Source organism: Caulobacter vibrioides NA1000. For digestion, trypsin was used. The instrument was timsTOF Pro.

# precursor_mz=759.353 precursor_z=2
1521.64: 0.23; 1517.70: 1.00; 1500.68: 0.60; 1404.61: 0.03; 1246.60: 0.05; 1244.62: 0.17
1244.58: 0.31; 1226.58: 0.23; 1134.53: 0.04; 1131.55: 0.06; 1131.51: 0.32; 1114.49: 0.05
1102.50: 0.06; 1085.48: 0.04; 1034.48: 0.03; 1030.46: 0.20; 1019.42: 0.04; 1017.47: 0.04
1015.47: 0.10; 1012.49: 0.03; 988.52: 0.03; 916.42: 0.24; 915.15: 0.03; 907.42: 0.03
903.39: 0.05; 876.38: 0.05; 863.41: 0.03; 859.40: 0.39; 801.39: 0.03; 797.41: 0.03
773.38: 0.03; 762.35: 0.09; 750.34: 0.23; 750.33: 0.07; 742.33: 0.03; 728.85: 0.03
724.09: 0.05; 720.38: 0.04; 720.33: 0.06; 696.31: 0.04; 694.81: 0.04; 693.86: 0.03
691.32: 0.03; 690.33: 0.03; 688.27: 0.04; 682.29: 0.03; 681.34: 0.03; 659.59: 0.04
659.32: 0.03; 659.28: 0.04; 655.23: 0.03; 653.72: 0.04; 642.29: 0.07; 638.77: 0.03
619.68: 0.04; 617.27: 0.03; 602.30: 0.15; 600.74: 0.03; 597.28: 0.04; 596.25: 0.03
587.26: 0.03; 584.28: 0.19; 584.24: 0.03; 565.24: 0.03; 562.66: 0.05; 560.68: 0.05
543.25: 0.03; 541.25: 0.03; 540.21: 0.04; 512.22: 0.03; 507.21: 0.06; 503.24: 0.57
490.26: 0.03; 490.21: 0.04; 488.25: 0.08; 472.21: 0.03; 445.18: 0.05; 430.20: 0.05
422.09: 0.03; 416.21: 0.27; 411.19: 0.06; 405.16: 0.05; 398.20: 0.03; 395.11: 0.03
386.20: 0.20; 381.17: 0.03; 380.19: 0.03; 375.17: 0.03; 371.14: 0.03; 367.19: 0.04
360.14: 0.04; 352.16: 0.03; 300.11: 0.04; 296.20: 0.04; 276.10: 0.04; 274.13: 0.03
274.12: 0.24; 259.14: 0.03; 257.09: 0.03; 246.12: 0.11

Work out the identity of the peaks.
ion	m/z
y4	416.21
y5 +S	503.24
y7 +C[Carbamidomethyl]V	762.35
y8 +P	859.40
y8(2+)	430.20
y9 +G	916.42
y10 +N	1030.46
y11 +T	1131.51
y12 +I	1244.58
y13 +C[Carbamidomethyl]	1404.61
b2 +IC[Carbamidomethyl]	274.12
b4 +IT	488.25
b5 +N	602.30
b6 +G	659.32
b9 +PC[Carbamidomethyl]V	1015.47
b10 +S	1102.50
y4-H2O	398.20
y11-NH3	1114.49
y12-H2O	1226.58
b5-H2O	584.28
b6-NH3	642.29
b10-NH3	1085.48
a2	246.12
parent-H2O(2+)	750.34
parent	1517.70
internal C[Carbamidomethyl]IT	375.17

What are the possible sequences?
IC[Carbamidomethyl]ITNGPC[Carbamidomethyl]VSPDGK
P(correct): 99%

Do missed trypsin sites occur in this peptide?
Zero.

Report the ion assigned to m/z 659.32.
m/z 659.32 represents b6, namely the first 6 residues (ICITNG), charge 1+.

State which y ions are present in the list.
y4, y5, y7, y8, y9, y10, y11, y12 and y13.

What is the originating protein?
D-xylonolactone lactonase (xylC, Q9A9Z1), residues 141 to 154.